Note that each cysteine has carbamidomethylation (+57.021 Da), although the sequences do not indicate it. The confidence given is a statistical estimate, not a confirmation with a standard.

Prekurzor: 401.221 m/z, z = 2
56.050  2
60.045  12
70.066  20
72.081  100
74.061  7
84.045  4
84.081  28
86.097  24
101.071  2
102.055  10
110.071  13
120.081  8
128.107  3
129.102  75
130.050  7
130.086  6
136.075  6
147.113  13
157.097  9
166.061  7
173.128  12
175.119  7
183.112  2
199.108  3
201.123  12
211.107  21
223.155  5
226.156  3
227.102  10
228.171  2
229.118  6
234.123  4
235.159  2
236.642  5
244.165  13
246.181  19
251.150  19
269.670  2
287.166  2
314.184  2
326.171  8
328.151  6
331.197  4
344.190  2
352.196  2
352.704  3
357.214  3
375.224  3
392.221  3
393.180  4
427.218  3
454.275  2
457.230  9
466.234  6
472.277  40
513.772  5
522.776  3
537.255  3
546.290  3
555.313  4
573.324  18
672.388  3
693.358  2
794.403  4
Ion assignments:
147.113: y1 +K
246.181: y2 +V
375.224: y3 +E
472.277: y4 +P
236.642: y4^2
573.324: y5 +T
287.166: y5^2
672.388: y6 +V
130.050: b1 +[+42.0106]-S
229.118: b2 +V
427.218: b4 +TP
129.102: y1-H2O
130.086: y1-NH3
228.171: y2-H2O
357.214: y3-H2O
555.313: y5-H2O
211.107: b2-H2O
102.055: a1
201.123: a2
199.108: int. TP
227.102: int. PE
326.171: int. PEV
328.151: int. TPE
60.045: S immonium
70.066: P immonium
72.081: V immonium
74.061: T immonium
84.045: E-H2O immonium
84.081: K-NH3 immonium
Top candidate: [+42.0106]-SVTPEVK
Assignment confidence: 99%
Modified residues: acetylation on the N-terminus | Monoisotopic mass: 800.4280 Da | Measured neutral mass: 800.427 Da | Order taken from the database: none

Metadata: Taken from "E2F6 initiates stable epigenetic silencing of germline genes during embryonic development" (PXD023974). Species of origin: Mus musculus. Recorded for this sample: strain: E14TG2a embryonic stem cells; material: nuclear extract; genotype: 3xHA-E2F6 expressing; treatment: anti-HA immunoprecipitation. The data come from Q Exactive Plus.